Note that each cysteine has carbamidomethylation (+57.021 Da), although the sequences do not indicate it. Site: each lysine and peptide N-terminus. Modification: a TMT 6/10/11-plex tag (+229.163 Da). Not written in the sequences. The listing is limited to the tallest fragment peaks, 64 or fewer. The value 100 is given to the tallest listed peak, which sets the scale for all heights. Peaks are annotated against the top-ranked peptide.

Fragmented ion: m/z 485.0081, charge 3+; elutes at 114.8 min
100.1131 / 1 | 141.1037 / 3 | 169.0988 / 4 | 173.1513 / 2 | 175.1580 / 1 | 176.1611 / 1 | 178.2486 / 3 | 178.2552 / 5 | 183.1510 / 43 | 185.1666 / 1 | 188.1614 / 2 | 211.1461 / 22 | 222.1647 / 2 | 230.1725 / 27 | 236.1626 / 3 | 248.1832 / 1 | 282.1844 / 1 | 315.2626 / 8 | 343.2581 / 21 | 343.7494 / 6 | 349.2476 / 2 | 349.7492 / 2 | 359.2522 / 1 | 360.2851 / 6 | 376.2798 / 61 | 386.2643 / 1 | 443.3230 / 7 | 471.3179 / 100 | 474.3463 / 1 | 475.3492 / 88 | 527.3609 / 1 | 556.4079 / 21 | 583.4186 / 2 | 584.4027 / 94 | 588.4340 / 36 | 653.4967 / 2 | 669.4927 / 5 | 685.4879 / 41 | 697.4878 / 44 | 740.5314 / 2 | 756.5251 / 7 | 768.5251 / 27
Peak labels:
141.1037 → AP-CO internal
169.0988 → AP internal
183.1510 → PL-CO internal
211.1461 → PL internal
230.1725 → tag ion
282.1844 → LAP internal
315.2626 → a1+
343.2581 → b1+
359.2522 → y1-NH3+
376.2798 → y1+
443.3230 → a2+
471.3179 → b2+
475.3492 → y2+
556.4079 → a3+
584.4027 → b3+
588.4340 → y3+
669.4927 → a4+
685.4879 → y4+
697.4878 → b4+
740.5314 → a5+
756.5251 → y5+
768.5251 → b5+
Peptide: LQILAPLVK
Confidence: 99%
Runners-up: none found
Chemical formula: C64[13C]8H127N13[15N]2O15 | Calculated monoisotopic mass: 1451.9845 Da | Explained intensity: 94% | Backbone bonds with an ion: 8 of 8 | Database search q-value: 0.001 | Observed mass: 1452.002 Da

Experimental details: The sample was obtained from Desulfitobacterium hafniense DCB-2. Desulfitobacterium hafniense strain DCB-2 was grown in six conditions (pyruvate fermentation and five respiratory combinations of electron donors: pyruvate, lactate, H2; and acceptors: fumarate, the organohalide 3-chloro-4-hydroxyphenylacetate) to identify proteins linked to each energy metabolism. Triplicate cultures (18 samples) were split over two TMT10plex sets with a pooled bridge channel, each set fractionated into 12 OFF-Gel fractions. Sample conditions: strain: DCB-2; material: cells; extract: OFF-Gel peptide fraction; fraction: 12. The protein sample was treated with trypsin for digestion. The instrument was Orbitrap Fusion Lumos, and the fragmentation method was HCD.